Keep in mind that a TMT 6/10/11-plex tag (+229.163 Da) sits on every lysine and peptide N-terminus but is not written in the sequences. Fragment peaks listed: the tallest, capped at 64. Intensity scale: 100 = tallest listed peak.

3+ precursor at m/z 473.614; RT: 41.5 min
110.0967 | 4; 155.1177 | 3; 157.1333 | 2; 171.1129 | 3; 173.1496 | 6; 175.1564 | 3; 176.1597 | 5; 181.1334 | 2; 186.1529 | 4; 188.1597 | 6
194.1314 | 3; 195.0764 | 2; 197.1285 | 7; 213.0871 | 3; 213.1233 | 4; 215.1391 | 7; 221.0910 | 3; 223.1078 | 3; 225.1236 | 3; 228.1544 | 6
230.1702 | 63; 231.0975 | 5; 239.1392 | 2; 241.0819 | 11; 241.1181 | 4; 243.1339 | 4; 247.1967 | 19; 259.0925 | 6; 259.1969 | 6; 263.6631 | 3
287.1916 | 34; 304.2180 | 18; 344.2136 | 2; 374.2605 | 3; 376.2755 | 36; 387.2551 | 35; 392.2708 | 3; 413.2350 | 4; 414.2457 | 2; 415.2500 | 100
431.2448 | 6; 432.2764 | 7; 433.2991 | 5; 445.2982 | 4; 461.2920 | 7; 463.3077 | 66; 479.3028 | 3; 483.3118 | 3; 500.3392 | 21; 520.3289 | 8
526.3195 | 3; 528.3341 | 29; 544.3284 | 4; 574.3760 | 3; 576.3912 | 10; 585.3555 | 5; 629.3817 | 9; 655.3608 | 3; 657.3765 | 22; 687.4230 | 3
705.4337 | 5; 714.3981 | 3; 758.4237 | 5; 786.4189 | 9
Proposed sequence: GAIGGEELSK (confidence 95%)
PTMs: only the fixed ones
Formula: C56[13C]8H109N13[15N]2O20
Monoisotopic mass: 1417.8182 Da
Bonds covered: 7 of 9
Protein's organism: Pisum sativum
Fragment ions: 230.1702 [whole tag] | 259.1969 [a1+] | 287.1916 [b1+] | 344.2136 [y4-H2O++] | 376.2755 [y1+] | 445.2982 [y2-H2O+] | 463.3077 [y2+] | 500.3392 [a4+] | 528.3341 [b4+] | 576.3912 [y3+] | 585.3555 [b5+] | 687.4230 [y4-H2O+] | 705.4337 [y4+] | 714.3981 [b6+]

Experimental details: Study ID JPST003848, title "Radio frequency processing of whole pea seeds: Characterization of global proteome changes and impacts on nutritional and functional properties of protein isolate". The sample derives from Lathyrus oleraceus subsp. oleraceus. Recorded for this sample: material: seed protein isolate. Enzyme: trypsin. Instrument = Q Exactive; fragmentation = HCD.